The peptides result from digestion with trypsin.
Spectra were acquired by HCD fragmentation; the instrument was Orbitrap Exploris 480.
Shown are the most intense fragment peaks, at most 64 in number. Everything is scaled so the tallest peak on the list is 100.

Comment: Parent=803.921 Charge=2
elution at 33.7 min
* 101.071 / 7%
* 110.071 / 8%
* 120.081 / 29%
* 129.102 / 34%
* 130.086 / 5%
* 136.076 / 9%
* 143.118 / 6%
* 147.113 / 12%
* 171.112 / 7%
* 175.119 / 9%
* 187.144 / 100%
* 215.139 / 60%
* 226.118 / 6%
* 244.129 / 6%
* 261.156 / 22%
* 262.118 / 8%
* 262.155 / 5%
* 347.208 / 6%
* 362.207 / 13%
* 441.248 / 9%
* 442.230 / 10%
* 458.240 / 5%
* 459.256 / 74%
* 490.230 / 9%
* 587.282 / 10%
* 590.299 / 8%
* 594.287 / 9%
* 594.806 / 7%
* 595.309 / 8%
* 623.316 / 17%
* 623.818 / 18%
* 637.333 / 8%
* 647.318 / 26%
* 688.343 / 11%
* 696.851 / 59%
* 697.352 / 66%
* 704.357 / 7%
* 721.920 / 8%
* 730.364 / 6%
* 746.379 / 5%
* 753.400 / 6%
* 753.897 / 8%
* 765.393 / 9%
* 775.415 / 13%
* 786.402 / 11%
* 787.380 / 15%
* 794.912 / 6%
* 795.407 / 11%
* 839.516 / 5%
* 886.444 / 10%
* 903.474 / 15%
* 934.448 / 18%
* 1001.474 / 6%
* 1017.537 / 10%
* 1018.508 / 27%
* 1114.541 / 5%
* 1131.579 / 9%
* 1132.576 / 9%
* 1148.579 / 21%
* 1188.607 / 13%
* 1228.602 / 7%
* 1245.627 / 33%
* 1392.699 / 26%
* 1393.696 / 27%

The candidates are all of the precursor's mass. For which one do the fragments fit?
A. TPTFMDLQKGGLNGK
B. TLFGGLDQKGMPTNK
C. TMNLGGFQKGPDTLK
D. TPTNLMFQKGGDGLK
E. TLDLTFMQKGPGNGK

It's B: TLFGGLDQKGMPTNK. Matched b and y ions per candidate: 3 for A, 21 for B, 3 for C, 2 for D and 5 for E.

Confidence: 99%
Peak identities: 147.113 -> y1 +K, 261.156 -> y2 +N, 459.256 -> y4 +PT, 590.299 -> y5 +M, 647.318 -> y6 +G, 775.415 -> y7 +K, 903.474 -> y8 +Q, 1018.508 -> y9 +D, 1131.579 -> y10 +L, 1188.607 -> y11 +G, 594.806 -> y11 2+, 1392.699 -> y13 +FG, 696.851 -> y13 2+, 753.400 -> y14 2+ +L, 215.139 -> b2 +TL, 362.207 -> b3 +F, 704.357 -> b7, 1017.537 -> b10 +QKG, 1148.579 -> b11 +M, 1245.627 -> b12 +P, 623.316 -> b12 2+, 129.102 -> y1-H2O, 130.086 -> y1-NH3, 244.129 -> y2-NH3, 441.248 -> y4-H2O, 442.230 -> y4-NH3, 886.444 -> y8-NH3, 1001.474 -> y9-NH3, 688.343 -> y13-NH3 2+, 458.240 -> b5-H2O, 1228.602 -> b12-NH3, 187.144 -> a2, 794.912 -> prec-H2O 2+, 795.407 -> prec-NH3 2+, 143.118 -> internal GL-CO, 171.112 -> internal GL, 262.118 -> internal FGG, 101.071 -> Imm-Q, 120.081 -> Imm-F, 595.309 -> y11 2+ iso1, 623.818 -> b12 2+ iso1, 697.352 -> y13 2+ iso1, 753.897 -> y14 2+ iso1, 1132.576 -> y10 iso1, 1393.696 -> y13 iso1